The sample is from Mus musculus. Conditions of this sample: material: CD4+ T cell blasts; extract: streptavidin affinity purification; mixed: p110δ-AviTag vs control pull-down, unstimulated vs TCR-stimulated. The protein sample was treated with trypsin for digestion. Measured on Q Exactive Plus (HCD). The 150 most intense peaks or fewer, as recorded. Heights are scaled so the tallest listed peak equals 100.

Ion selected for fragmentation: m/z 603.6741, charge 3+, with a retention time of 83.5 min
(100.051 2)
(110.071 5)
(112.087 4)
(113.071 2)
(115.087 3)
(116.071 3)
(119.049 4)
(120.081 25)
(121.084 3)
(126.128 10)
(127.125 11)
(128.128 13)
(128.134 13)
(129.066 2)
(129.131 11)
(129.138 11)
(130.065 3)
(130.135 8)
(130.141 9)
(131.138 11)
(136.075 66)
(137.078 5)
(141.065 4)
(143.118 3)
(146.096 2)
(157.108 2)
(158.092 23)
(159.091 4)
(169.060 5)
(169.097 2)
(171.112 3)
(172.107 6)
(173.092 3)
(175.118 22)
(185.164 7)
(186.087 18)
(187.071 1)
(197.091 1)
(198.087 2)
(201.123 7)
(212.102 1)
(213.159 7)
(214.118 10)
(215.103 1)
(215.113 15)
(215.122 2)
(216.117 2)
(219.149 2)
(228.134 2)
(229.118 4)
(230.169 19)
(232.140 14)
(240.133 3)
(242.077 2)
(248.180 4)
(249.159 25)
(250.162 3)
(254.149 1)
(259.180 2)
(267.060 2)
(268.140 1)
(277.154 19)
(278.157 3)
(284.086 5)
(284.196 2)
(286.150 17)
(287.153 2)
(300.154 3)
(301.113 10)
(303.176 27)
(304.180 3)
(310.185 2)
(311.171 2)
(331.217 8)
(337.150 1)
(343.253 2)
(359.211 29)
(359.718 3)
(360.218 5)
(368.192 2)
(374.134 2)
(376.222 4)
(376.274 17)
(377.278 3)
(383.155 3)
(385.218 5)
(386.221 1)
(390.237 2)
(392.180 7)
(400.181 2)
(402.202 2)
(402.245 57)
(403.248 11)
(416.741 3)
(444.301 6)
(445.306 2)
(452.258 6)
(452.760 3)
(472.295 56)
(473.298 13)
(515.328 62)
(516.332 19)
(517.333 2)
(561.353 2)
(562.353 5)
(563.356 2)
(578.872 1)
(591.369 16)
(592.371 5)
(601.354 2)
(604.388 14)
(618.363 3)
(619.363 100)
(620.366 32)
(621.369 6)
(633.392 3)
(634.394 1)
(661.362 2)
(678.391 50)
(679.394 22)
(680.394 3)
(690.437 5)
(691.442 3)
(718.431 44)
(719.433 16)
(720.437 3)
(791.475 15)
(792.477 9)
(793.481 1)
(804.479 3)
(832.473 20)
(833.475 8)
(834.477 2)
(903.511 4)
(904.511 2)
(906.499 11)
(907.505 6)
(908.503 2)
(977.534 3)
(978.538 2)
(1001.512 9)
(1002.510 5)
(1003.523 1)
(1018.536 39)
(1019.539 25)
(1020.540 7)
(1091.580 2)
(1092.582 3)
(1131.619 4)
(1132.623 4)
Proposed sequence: [TMT6plex]-ELFVNADLYIVAGR (very high)
Chemical formula: C81[13C]4H134N19[15N]O23; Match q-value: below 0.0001; Precursor neutral mass: 1808.000 Da; Residues whose order the peaks leave open: none
What each peak is:
| m/z | ion |
|---|---|
| 175.12 | y1 +R |
| 232.14 | y2 +G |
| 303.18 | y3 +A |
| 402.25 | y4 +V |
| 515.33 | y5 +I |
| 678.39 | y6 +Y |
| 791.48 | y7 +L |
| 906.50 | y8 +D |
| 977.53 | y9 +A |
| 1091.58 | y10 +N |
| 359.21 | b1 +[TMT6plex]-E |
| 472.30 | b2 +L |
| 619.36 | b3 +F |
| 718.43 | b4 +V |
| 832.47 | b5 +N |
| 903.51 | b6 +A |
| 1018.54 | b7 +D |
| 1131.62 | b8 +L |
| 157.11 | y1-H2O |
| 158.09 | y1-NH3 |
| 215.11 | y2-NH3 |
| 286.15 | y3-NH3 |
| 385.22 | y4-NH3 |
| 661.36 | y6-NH3 |
| 601.35 | b3-H2O |
| 1001.51 | b7-NH3 |
| 331.22 | a1 |
| 444.30 | a2 |
| 591.37 | a3 |
| 690.44 | a4 |
| 804.48 | a5 |
| 129.07 | AG internal |
| 143.12 | VA-CO internal |
| 171.11 | VA internal |
| 185.16 | IV-CO internal |
| 186.09 | NA internal |
| 187.07 | AD internal |
| 201.12 | DL-CO internal |
| 213.16 | IV internal |
| 214.12 | VN internal |
| 228.13 | VAG internal |
| 229.12 | DL internal |
| 249.16 | LY-CO internal |
| 277.15 | LY internal |
| 284.20 | IVA internal |
| 300.15 | ADL internal |
| 301.11 | NAD internal |
| 376.22 | YIV internal |
| 390.24 | LYI internal |
| 392.18 | DLY internal |
| 400.18 | VNAD internal |
| 112.09 | imm(R-NH3) |
| 120.08 | imm(F) |
| 136.08 | imm(Y) |
| 230.17 | intact tag |
| 126.13 | reporter ion |
| 127.13 | reporter ion |
| 128.13 | reporter ion |
| 128.13 | reporter ion |
| 129.13 | reporter ion |
| 129.14 | reporter ion |
| 130.14 | reporter ion |
| 130.14 | reporter ion |
| 131.14 | reporter ion |
| 121.08 | imm(F) isotope |
| 137.08 | imm(Y) isotope |
| 215.12 | VN internal isotope |
| 216.12 | y2-NH3 isotope |
| 250.16 | LY-CO internal isotope |
| 278.16 | LY internal isotope |
| 287.15 | y3-NH3 isotope |
| 304.18 | y3 isotope |
| 360.22 | b1 isotope |
| 386.22 | y4-NH3 isotope |
| 403.25 | y4 isotope |
| 445.31 | a2 isotope |
| 473.30 | b2 isotope |
| 516.33 | y5 isotope |
| 517.33 | y5 2nd isotope |
| 592.37 | a3 isotope |
| 620.37 | b3 isotope |
| 621.37 | b3 2nd isotope |
| 679.39 | y6 isotope |
| 680.39 | y6 2nd isotope |
| 691.44 | a4 isotope |
| 719.43 | b4 isotope |
| 720.44 | b4 2nd isotope |
| 792.48 | y7 isotope |
| 793.48 | y7 2nd isotope |
| 833.48 | b5 isotope |
| 834.48 | b5 2nd isotope |
| 904.51 | b6 isotope |
| 907.51 | y8 isotope |
| 908.50 | y8 2nd isotope |
| 978.54 | y9 isotope |
| 1002.51 | b7-NH3 isotope |
| 1019.54 | b7 isotope |
| 1020.54 | b7 2nd isotope |
| 1092.58 | y10 isotope |
| 1132.62 | b8 isotope |